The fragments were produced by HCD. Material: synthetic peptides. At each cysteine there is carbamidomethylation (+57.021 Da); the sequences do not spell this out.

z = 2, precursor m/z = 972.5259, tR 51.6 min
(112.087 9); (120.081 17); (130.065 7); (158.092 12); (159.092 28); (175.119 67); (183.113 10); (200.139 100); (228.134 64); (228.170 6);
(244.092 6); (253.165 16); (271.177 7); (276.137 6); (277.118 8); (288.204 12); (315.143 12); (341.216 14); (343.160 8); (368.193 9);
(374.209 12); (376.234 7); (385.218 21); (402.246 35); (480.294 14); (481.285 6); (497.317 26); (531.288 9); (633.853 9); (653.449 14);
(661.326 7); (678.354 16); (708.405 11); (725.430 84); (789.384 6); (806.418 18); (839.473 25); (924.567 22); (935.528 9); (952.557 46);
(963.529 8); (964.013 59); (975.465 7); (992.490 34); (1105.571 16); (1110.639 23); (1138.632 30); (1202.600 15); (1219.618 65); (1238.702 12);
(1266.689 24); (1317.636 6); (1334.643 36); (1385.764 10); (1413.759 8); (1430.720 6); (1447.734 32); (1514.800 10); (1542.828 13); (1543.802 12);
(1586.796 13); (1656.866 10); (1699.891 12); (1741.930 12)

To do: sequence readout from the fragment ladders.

Precursor (2+) at m/z 972.5259: neutral mass 1943.037 Da.

From a start of water plus a proton (19.018), the y ions read from the C-terminal end:
y1 175.119: +156.101 = R
y2 288.204: +113.085 = L/I
y3 402.246: +114.042 = N
y4 531.288: +129.042 = E
y5 678.354: +147.066 = F
y6 806.418: +128.064 = Q
y7 992.490: +186.072 = W
y8 1105.571: +113.081 = L/I
y9 1219.618: +114.047 = N
y10 1334.643: +115.025 = D
y11 1447.734: +113.091 = L/I
The whole peptide (MH+) lies 496.31 above the last y ion, matching a stretch of undetermined residues

b series | from N-terminus | start H+ (1.007):
b2 228.134: +227.127 = maybe A + R, or L/I + N, or Q + V; order not shown
b3 341.216: +113.082 = L/I
b4 497.317: +156.101 = R
b6 725.430: +228.113 = maybe D + L/I, or E + V, or M + P; order not shown
b7 839.473: +114.043 = N
b8 952.557: +113.084 = L/I
b9 1138.632: +186.075 = W
b10 1266.689: +128.057 = Q
b11 1413.759: +147.070 = F

So far the sequence reads <227.127>LRLDNLWQFENLR, with masses in place of the unread parts. L stands for leucine or isoleucine, which have the same mass.

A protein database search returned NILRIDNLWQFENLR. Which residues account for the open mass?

227.127 Da is NI, whose residues add up to 227.127.
Total: 1943.038 Da calculated, 1943.037 Da from the precursor.

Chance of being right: 0.99
Peak annotations:
imm. R-NH3 112.087
imm. F 120.081
y1-NH3 158.092
imm. W 159.092
y1 175.119
a2 200.139
b2 228.134
int. EN 244.092
y2-NH3 271.177
int. FE 277.118
y2 288.204
int. WQ 315.143
b3 341.216
int. IDN 343.160
y3-NH3 385.218
y3 402.246
b4-NH3 480.294
b4 497.317
y4 531.288
b10²⁺ 633.853
y5-NH3 661.326
y5 678.354
b6-NH3 708.405
b6 725.430
y6-NH3 789.384
y6 806.418
b7 839.473
a8 924.567
b8-NH3 935.528
b8 952.557
precursor-H2O²⁺ 963.529
precursor-NH3²⁺ 964.013
y7-NH3 975.465
y7 992.490
y8 1105.571
a9 1110.639
b9 1138.632
y9-NH3 1202.600
y9 1219.618
a10 1238.702
b10 1266.689
y10-NH3 1317.636
y10 1334.643
a11 1385.764
b11 1413.759
y11-NH3 1430.720
y11 1447.734
b12 1542.828
y12-NH3 1586.796
b13 1656.866
y13-NH3 1699.891